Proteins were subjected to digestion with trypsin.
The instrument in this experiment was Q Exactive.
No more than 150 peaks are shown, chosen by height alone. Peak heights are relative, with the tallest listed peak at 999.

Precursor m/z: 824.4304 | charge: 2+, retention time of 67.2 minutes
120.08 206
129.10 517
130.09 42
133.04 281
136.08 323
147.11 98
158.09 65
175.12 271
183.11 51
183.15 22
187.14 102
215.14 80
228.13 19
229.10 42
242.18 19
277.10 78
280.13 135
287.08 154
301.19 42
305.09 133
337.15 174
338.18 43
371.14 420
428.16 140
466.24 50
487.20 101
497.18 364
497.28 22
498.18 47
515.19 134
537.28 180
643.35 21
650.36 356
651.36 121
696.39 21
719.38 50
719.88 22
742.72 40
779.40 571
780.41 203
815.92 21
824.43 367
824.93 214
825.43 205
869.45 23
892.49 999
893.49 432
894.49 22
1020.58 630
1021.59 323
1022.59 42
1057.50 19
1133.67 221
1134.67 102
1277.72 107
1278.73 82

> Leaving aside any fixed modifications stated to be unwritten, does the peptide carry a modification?
Yes, namely cyclisation to pyroglutamate on the N-terminus and carbamidomethylation on C3.

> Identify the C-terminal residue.
Arginine (R)

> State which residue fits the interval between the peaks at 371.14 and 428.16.
Between the peaks lies a gap of 57.02, matching glycine (G), for which the residue mass is 57.02.

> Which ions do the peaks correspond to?
imm. C(cam) 133.04
imm. Y 136.08
y1-NH3 158.09
y1 175.12
a2 183.11
LK internal 242.18
C(cam)GS-H2O internal 287.08
C(cam)GS internal 305.09
y2 338.18
b3 371.14
b4 428.16
y3 466.24
a5 487.20
b5-H2O 497.18
b5-H2O iso1 498.18
b5 515.19
y4 537.28
y5 650.36
y5 iso1 651.36
y12++ 719.38
y12++ iso1 719.88
y6 779.40
y6 iso1 780.41
precursor-NH3++ 815.92
precursor++ 824.43
precursor++ iso1 824.93
precursor++ iso2 825.43
b8 869.45
y7 892.49
y7 iso1 893.49
y7 iso2 894.49
y8 1020.58
y8 iso1 1021.59
y8 iso2 1022.59
y9 1133.67
y9 iso1 1134.67
y11 1277.72
y11 iso1 1278.73

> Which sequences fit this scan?
1) (pyro)-QVC(cam)GSLKLELAQYR, 99%

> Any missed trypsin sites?
1 found, after K7.

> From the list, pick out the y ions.
y1, y2, y3, y4, y5, y6, y7, y8, y9, y11 and y12.

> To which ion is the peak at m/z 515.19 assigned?
The signal at m/z 515.19 is annotated b5: the first 5 residues (QVCGS), charge 1+.